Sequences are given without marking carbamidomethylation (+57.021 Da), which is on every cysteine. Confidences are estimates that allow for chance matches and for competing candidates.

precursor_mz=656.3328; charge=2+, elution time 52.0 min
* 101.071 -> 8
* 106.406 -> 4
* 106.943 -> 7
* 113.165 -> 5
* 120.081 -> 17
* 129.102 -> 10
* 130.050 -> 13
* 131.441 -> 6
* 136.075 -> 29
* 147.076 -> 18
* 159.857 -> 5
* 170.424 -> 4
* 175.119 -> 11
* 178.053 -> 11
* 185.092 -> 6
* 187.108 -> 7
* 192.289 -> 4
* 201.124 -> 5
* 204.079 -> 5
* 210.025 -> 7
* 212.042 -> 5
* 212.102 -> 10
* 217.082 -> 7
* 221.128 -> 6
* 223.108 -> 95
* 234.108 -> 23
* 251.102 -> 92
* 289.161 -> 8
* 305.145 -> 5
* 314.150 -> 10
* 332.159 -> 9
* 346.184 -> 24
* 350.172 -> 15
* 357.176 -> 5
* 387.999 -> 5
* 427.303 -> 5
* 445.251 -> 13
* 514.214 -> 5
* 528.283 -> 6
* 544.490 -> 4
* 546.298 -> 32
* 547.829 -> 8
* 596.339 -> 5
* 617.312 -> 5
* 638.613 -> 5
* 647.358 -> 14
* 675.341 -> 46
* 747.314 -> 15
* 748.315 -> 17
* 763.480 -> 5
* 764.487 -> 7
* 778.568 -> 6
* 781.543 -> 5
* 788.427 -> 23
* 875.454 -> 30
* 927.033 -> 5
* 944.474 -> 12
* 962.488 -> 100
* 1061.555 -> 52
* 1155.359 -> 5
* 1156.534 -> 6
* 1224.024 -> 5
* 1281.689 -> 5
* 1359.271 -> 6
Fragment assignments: [(136.075, "Y immonium"), (175.119, "y1"), (187.108, "VS internal"), (201.124, "SL internal"), (223.108, "a2"), (251.102, "b2"), (289.161, "y3"), (332.159, "b3-H2O"), (346.184, "y4"), (350.172, "b3"), (445.251, "y5"), (528.283, "y6-H2O"), (546.298, "y6"), (675.341, "y7"), (788.427, "y8"), (875.454, "y9"), (944.474, "y10-H2O"), (962.488, "y10"), (1061.555, "y11")]
Proposed peptide: SYVSSLETVGGGR
Assignment confidence: 0.99
Other contenders: n/a
Modifications: none | Molecular formula: C55H90N16O21 | Calculated monoisotopic mass: 1310.6466 Da | Precursor error: +3.4 ppm | Matched intensity: 64% | Backbone bonds with an ion: 10 of 12 | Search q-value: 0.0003 | Order not shown by the fragments: S1-Y2

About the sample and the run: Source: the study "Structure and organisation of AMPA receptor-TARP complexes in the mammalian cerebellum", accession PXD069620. Organism: Sus scrofa domesticus. Sample details: material: cerebellar synaptosome AMPA receptor complexes; treatment: GluA4 nanobody (Nb74) pull-down. Digestion protease: trypsin. Instrument and fragmentation method: Q Exactive Plus, HCD.